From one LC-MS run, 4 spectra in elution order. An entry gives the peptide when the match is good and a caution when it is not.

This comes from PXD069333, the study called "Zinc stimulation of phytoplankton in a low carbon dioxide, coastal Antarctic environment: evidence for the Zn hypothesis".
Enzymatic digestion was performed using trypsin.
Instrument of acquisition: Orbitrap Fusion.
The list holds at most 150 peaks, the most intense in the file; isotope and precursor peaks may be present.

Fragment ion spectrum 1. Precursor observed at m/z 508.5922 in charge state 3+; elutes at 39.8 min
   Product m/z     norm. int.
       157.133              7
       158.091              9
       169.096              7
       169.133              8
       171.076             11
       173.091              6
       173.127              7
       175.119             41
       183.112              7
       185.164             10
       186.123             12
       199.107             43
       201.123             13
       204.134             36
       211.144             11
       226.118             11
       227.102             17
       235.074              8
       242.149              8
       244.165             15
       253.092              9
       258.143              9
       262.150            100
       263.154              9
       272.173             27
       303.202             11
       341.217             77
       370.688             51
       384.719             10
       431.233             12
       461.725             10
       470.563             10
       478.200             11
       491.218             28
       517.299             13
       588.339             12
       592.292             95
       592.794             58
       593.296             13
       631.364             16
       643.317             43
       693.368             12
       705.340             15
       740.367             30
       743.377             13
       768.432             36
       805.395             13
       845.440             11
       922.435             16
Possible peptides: not identified

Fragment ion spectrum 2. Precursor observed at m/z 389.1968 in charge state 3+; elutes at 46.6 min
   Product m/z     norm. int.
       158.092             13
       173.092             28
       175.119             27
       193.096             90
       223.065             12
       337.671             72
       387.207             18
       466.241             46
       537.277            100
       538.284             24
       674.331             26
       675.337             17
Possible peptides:
1. VGTSFHQAYR (0.85)
Chemical formula: C52H76N16O15
Mass error: +0.8 ppm
Fragment matches:
| m/z | ion |
|---|---|
| 158.092 | y1-NH3 |
| 175.119 | y1 |
| 337.671 | y5^2 |
| 537.277 | y4 |
| 538.284 | y4+i |
| 674.331 | y5 |
| 675.337 | y5+i |

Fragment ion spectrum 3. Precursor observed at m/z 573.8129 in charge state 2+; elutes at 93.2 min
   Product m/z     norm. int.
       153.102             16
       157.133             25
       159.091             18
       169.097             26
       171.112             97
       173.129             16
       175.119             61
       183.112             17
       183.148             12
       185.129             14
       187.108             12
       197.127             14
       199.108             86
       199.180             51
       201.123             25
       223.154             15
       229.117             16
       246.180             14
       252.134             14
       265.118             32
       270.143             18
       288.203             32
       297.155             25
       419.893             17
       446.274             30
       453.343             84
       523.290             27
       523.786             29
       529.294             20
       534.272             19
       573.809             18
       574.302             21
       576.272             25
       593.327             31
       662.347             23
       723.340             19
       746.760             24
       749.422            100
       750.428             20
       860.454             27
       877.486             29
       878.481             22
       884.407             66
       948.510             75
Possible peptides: not identified

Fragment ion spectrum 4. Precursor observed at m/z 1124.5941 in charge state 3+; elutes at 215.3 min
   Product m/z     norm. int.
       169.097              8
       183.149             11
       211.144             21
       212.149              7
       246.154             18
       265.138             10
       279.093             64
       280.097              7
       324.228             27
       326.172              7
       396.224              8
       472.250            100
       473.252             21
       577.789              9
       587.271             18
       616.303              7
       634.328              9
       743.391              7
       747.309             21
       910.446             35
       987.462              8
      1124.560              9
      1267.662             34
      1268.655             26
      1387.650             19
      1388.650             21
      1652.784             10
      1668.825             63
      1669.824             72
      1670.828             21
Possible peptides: no peptide assigned